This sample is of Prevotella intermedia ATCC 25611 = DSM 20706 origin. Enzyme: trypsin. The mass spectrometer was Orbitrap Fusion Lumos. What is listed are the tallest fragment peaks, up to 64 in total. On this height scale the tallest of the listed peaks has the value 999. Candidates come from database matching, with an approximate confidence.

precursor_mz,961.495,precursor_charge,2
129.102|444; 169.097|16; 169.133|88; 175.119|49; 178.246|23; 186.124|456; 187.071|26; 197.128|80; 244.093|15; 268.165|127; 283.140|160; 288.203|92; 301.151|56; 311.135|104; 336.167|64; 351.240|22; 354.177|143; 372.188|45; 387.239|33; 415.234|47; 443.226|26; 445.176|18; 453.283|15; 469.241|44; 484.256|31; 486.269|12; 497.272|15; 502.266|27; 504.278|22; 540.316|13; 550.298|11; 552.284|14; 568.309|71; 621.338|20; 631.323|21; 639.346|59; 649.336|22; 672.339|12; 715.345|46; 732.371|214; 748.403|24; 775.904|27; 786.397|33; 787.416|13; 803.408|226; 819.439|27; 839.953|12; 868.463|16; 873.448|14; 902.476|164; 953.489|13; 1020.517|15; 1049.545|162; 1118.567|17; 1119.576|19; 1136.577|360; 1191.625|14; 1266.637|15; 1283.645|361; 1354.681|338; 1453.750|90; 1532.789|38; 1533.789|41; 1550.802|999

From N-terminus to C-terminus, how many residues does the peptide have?
Length: 18 residues.

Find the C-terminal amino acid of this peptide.
Residue: arginine (R).

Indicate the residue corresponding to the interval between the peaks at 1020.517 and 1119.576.
A gap of 99.059 fits valine (V), residue mass 99.068.

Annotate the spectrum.
internal-AP = 169.097, internal-PV-CO = 169.133, y1 = 175.119, internal-GK = 186.124, b2 = 187.071, internal-PV = 197.128, b3 = 244.093, internal-PVA = 268.165, y2 = 288.203, internal-DGK = 301.151, b4-H2O = 354.177, b4 = 372.188, internal-PVAF = 415.234, internal-PMSE = 445.176, b5 = 469.241, y4-H2O = 486.269, internal-PVAFS = 502.266, y4 = 504.278, a6 = 540.316, b6-H2O = 550.298, b6 = 568.309, b7-H2O = 621.338, b7 = 639.346, internal-PVAFSF = 649.336, y6-NH3 = 715.345, y6 = 732.371, y14²⁺ = 775.904, y7 = 803.408, y15²⁺ = 839.953, y16²⁺ = 868.463, b9 = 873.448, y8 = 902.476, b10 = 1020.517, y9 = 1049.545, y10-H2O = 1118.567, b11 = 1119.576, y10 = 1136.577, y11 = 1283.645, y12 = 1354.681, y13 = 1453.750, y14-H2O = 1532.789, y14-NH3 = 1533.789, y14 = 1550.802

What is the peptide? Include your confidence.
ADGKPVAFSFVAPMSELR [confident]